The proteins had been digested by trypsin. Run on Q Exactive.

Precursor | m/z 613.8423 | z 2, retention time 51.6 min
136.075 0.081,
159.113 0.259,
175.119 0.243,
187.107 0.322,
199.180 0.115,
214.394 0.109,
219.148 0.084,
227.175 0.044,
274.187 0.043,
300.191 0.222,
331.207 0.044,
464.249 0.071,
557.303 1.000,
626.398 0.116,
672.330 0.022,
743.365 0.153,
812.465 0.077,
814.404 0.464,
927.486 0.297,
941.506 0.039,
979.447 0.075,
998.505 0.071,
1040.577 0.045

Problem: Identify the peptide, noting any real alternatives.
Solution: SVILAADPEGVR, confident

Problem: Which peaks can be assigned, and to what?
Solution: 159.113 is a2; 175.119 is y1; 187.107 is b2; 199.180 is internal IL-CO; 227.175 is internal IL; 274.187 is y2; 300.191 is b3; 331.207 is y3; 464.249 is y9++; 557.303 is y5; 672.330 is y6; 743.365 is y7; 814.404 is y8; 927.486 is y9; 1040.577 is y10

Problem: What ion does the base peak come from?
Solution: You are looking at y5 at m/z 557.303, which corresponds to the last 5 residues (PEGVR), charge 1+.

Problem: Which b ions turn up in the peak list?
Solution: b2 and b3.